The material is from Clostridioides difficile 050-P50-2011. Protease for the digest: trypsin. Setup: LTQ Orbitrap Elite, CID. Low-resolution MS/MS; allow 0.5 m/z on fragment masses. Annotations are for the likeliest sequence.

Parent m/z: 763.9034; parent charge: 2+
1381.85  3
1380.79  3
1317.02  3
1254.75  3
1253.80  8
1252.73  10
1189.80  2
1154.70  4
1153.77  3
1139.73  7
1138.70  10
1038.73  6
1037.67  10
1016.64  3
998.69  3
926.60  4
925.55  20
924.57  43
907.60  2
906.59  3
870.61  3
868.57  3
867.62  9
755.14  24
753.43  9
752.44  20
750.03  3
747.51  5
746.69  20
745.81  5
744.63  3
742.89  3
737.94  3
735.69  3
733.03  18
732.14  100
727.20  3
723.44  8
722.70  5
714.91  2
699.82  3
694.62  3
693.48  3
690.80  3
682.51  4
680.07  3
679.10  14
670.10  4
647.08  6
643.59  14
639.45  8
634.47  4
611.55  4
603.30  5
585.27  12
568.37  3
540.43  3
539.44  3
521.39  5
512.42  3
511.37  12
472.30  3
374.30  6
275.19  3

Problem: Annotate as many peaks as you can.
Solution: 275.19 y2 +QK, 374.30 y3 +V, 511.37 y4 +H, 639.45 y5 +Q, 752.44 y6 +L, 867.62 y7 +D, 924.57 y8 +G, 1037.67 y9 +L, 1138.70 y10 +T, 643.59 y11++ +M[Oxidation], 679.10 y12++ +A, 603.30 b6, 1016.64 b10, 1153.77 b11 +H, 1252.73 b12 +V, 1380.79 b13 +Q, 906.59 y8-H2O, 472.30 b5-H2O, 585.27 b6-H2O, 870.61 b9-H2O, 998.69 b10-H2O, 755.14 precursor-H2O++, 512.42 y4 isotope, 753.43 y6 isotope, 868.57 y7 isotope, 925.55 y8 isotope, 1038.73 y9 isotope, 1139.73 y10 isotope, 1253.80 b12 isotope, 1381.85 b13 isotope

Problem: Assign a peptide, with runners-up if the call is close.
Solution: GLAM[Oxidation]TLGDLQHVQK - 99%

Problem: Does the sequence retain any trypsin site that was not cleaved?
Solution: None were missed.

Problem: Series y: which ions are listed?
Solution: y2, y3, y4, y5, y6, y7, y8, y9, y10, y11 and y12.

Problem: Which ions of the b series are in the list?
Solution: b6, b10, b11, b12 and b13.

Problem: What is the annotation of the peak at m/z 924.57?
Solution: For m/z 924.57, the assignment is y8: the last 8 residues (GDLQHVQK), charge 1+.